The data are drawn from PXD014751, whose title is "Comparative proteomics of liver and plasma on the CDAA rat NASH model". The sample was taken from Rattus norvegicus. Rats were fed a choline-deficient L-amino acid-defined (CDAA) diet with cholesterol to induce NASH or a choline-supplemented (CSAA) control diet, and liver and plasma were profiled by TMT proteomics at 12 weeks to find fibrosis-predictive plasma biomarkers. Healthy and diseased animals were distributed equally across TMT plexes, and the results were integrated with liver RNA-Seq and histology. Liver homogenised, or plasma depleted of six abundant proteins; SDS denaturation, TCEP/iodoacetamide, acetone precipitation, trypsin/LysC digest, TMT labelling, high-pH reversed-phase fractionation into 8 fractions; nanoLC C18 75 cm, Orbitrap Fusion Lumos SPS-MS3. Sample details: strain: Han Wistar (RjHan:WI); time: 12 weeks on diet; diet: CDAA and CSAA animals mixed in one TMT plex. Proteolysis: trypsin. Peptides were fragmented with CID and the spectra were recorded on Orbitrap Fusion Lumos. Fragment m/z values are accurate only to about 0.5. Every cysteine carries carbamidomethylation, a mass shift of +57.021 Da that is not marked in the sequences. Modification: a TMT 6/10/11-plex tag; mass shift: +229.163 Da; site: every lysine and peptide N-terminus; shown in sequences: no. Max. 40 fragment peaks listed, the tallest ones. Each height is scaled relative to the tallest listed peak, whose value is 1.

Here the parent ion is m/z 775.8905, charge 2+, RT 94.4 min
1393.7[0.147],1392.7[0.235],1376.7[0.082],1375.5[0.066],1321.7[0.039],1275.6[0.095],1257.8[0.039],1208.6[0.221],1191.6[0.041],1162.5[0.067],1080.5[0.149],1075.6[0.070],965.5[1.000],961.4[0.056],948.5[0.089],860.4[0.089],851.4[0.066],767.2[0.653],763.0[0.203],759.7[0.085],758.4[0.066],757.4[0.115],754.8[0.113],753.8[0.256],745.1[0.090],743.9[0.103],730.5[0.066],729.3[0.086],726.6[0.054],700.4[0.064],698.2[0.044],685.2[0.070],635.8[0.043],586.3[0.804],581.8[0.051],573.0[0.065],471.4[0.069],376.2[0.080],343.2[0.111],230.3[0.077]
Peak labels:
- 965.5: y8
- 586.3: b3
- 767.2: parent-H2O(2+)
- 1208.6: y10
- 1080.5: y9
- 343.2: b1
- 1275.6: b9
- 948.5: y8-NH3
- 860.4: b5
- 1376.7: b10
- 1075.6: b7
- 471.4: b2
- 1162.5: b8
- 851.4: y7
- 700.4: b4
- 961.4: b6
- 1191.6: y10-NH3
Peptide matches:
1. LQDNCTNSITR [0.99]
Calculated monoisotopic mass: 1549.7721 Da
Mass error: -3.7 ppm
Bond coverage: 10 of 10
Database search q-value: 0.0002
Residues the ladder does not order: none